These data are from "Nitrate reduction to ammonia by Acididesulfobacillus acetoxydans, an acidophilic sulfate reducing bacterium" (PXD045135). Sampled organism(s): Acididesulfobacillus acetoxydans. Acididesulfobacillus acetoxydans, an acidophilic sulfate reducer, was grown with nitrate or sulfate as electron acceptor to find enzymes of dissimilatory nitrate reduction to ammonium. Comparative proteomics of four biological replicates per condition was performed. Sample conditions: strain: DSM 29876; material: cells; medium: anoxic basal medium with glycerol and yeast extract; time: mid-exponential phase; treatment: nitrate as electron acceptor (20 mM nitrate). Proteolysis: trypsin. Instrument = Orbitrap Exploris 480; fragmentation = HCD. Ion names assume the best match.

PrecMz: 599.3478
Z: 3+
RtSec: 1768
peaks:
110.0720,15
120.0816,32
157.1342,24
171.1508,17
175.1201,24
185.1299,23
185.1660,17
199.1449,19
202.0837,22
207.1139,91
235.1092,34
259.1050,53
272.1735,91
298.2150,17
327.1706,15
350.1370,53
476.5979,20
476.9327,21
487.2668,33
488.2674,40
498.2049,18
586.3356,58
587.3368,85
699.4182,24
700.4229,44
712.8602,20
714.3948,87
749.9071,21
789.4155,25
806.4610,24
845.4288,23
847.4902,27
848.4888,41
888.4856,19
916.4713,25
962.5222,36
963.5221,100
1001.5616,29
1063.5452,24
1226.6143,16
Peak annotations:
175.1201,y1 +R
714.3948,y12^2+
749.9071,y13^2+ +A
806.4610,y14^2+ +L
185.1299,b2 +AL
298.2150,b3 +L
157.1342,a2
ID: ALLAPQAEPLANYLRR
Confidence: strong
Not ruled out: nothing close
Modifications: none; Calculated monoisotopic mass: 1795.0105 Da; Intensity explained: 16%; Source protein: DNA mismatch repair protein MutS (mutS, A0A8S0WGJ1); Organism: Acididesulfobacillus acetoxydans; Neutral mass: 1795.022 Da; Order not shown by the fragments: A1-L2, P5-R15
Another precursor seems to contribute: SFDFIVASGPR, charge 2, m/z 598.31; its peaks: b2 235.1092, y2 272.1735, b3 350.1370, y5 487.2668, y6 586.3356, y7 699.4182